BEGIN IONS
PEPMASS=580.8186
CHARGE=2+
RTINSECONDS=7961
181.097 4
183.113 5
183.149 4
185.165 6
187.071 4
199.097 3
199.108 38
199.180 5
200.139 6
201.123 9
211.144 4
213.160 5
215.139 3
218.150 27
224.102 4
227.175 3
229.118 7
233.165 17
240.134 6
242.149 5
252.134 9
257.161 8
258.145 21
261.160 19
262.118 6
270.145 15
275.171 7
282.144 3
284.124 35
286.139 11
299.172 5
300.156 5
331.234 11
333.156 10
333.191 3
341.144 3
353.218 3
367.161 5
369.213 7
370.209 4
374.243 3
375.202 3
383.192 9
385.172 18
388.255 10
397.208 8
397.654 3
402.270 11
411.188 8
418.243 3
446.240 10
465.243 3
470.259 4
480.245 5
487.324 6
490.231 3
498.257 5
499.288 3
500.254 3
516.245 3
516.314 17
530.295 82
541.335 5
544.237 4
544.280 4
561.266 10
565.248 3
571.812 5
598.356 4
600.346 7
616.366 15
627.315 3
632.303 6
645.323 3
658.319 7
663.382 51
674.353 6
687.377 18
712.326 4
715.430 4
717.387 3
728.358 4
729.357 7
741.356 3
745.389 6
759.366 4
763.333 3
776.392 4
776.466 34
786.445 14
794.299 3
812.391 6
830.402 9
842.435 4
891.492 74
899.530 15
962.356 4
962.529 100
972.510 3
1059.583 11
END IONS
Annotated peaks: 962.529 y9; 530.295 y10^2; 891.492 y8; 663.382 y6; 199.108 b2; 284.124 int(PAD); 776.466 y7; 218.150 y2; 385.172 b4; 516.314 y5; 270.145 b3; 1059.583 y10; 402.270 y4; 331.234 y3; 333.156 int(FNA); 446.240 int(LFNA); 830.402 b8; 201.123 y2-17; 252.134 b3-18; 397.208 int(PADL); 229.118 int(DL); 658.319 int(PADLFN); 812.391 b8-18; 200.139 y2-18; 262.118 int(FN); 300.156 int(ADL); 299.172 int(NAL); 367.161 b4-18; 242.149 a3; 571.812 precursor-18^2; 480.245 b5-18; 498.257 b5; 470.259 a5; 181.097 b2-18; 370.209 int(NALA); 759.366 b7; 187.071 int(AD); 741.356 b7-18; 490.231 int(DLFN); 627.315 b6-18; 375.202 int(LFN); 499.288 y5-17; 645.323 b6
Likeliest peptide: TPADLFNALAK
Conf.: high, 99%
Modified residues: none | Elemental formula: C53H85N13O16 | Theoretical neutral mass: 1159.6237 Da | Mass error: -0.9 ppm | Matched intensity: 66% | Cleavages seen: 9 of 10 | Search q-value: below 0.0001 | Protein: GTP pyrophosphokinase (relA, Q8KC80) | Neutral mass: 1159.623 Da
Probable second peptide in the scan: FLLVSPINTR [z=2] - 261.160 b2; 374.243 b3; 600.346 y5; 687.377 y6; 786.445 y7; 899.530 y8

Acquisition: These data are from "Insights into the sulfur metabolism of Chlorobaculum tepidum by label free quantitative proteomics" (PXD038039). Biological source: Chlorobaculum tepidum TLS. Sample conditions: material: whole cell lysate; time: 20 hours post incubation. The protein sample was treated with trypsin for digestion. Method used for fragmentation: HCD.